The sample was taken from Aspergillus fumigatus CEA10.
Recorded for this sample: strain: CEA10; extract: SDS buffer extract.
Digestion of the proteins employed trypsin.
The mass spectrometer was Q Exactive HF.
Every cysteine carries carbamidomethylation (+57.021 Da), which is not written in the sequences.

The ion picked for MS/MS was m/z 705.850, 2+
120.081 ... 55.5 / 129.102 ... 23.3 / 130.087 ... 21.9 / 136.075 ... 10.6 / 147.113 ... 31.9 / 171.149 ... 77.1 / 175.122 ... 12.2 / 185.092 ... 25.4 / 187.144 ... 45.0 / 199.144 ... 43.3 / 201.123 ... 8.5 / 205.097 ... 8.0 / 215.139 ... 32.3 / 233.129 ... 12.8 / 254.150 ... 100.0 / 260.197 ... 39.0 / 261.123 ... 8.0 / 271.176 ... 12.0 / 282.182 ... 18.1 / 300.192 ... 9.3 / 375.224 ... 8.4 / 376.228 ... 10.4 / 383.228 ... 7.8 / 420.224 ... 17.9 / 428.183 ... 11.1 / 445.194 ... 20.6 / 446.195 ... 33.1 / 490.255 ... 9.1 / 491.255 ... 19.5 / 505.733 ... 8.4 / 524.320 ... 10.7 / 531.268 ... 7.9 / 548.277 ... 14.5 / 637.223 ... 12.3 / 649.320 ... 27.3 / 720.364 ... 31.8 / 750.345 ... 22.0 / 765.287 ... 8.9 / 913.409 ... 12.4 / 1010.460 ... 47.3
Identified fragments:
y1 147.113
y6 750.345
y7 913.409
y8 1010.460
y8^2+ 505.733
b2 199.144
b3 300.192
y1-H2O 129.102
y1-NH3 130.087
b3-H2O 282.182
b4-H2O 383.228
a2 171.149
internal-PYTCDQ 765.287
imm(Y) 136.075
Rank 1: VVTTPYTCDQVK
Probability: 99%
PTMs: only the fixed ones
Elemental formula: C61H99N15O21S
Calculated mass: 1409.6861 Da
Backbone bonds with an ion: 6 of 11
Precursor neutral mass: 1409.685 Da
Stretches of unproven order: T7-V11